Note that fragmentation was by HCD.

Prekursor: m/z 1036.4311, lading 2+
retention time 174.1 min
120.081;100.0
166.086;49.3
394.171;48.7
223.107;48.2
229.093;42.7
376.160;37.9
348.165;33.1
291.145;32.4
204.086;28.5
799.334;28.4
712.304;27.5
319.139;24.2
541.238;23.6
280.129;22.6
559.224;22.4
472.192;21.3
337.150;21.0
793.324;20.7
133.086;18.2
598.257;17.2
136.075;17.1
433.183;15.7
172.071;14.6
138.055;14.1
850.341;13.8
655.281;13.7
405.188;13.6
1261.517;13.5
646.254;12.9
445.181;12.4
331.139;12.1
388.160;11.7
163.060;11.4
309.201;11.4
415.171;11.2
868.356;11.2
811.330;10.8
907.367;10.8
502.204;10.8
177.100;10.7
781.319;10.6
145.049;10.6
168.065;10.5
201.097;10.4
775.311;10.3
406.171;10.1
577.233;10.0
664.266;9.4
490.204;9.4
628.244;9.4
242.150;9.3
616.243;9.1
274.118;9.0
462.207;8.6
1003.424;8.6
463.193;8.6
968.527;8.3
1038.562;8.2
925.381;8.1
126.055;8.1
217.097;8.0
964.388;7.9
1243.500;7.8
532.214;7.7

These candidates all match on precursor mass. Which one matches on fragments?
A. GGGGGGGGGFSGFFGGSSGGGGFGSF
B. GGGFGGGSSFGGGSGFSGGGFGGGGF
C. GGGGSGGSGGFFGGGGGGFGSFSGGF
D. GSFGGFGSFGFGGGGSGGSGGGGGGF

Select B (GGGFGGGSSFGGGSGFSGGGFGGGGF). The b and y ion matches total 3 for A, 22 for B, 6 for C and 6 for D.

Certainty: 0.99
Interpreted peaks: y1 +F (166.09), y2 +G (223.11), y3 +G (280.13), y4 +G (337.15), y5 +G (394.17), y6 +F (541.24), y7 +G (598.26), y8 +G (655.28), y9 +G (712.30), y10 +S (799.33), y12 +GF (1003.42), y16 (1261.52), b3 +GGG (172.07), b4 +F (319.14), b5 +G (376.16), b6 +G (433.18), b7 +G (490.20), b8 +S (577.23), b9 +S (664.27), b10 +F (811.33), b11 +G (868.36), b12 +G (925.38), y10-H2O (781.32), y16-H2O (1243.50), b6-H2O (415.17), b7-H2O (472.19), b8-H2O (559.22), b9-H2O (646.25), b10-H2O (793.32), b11-H2O (850.34), b12-H2O (907.37), b13-H2O (964.39), a4 (291.15), a5 (348.17), a6 (405.19), a7 (462.21), internal GGGG (229.09), F immonium (120.08)